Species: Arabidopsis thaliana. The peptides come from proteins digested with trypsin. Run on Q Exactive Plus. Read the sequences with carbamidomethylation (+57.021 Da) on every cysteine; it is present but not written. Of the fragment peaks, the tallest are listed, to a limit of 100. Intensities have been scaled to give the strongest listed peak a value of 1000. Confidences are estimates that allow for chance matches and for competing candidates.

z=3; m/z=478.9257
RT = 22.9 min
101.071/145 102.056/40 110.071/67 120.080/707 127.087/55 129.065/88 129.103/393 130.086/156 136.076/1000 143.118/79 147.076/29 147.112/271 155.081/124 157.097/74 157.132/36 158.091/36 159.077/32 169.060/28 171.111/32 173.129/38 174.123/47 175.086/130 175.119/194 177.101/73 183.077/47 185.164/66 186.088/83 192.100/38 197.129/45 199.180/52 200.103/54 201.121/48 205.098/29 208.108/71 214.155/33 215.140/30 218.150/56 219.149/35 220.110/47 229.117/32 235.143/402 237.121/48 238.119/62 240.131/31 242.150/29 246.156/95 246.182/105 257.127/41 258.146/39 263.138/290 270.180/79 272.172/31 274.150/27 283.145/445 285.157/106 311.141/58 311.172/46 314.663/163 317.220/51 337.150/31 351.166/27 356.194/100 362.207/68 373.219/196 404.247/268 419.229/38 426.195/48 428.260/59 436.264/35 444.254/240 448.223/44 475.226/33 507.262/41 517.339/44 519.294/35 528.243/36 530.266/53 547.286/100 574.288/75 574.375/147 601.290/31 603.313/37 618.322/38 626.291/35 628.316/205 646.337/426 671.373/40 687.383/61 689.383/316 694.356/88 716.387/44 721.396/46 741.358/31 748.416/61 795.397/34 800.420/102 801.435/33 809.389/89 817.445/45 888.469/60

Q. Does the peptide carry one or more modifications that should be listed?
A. None to report.

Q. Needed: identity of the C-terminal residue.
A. Lysine (K)

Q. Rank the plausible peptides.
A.
1. VYVGQAQDGISAVK (very strong)

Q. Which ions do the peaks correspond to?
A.
101.071,imm. Q
129.103,y1-H2O
130.086,y1-NH3
136.076,imm. Y
147.112,y1
235.143,a2
246.182,y2
258.146,internal GIS
263.138,b2
285.157,internal VGQ
317.220,y3
356.194,internal VGQA
362.207,b3
404.247,y4
419.229,b4
517.339,y5
519.294,a5
530.266,b5-NH3
547.286,b5
601.290,b6-NH3
618.322,b6
671.373,y7-H2O
689.383,y7
800.420,y8-NH3
817.445,y8
888.469,y9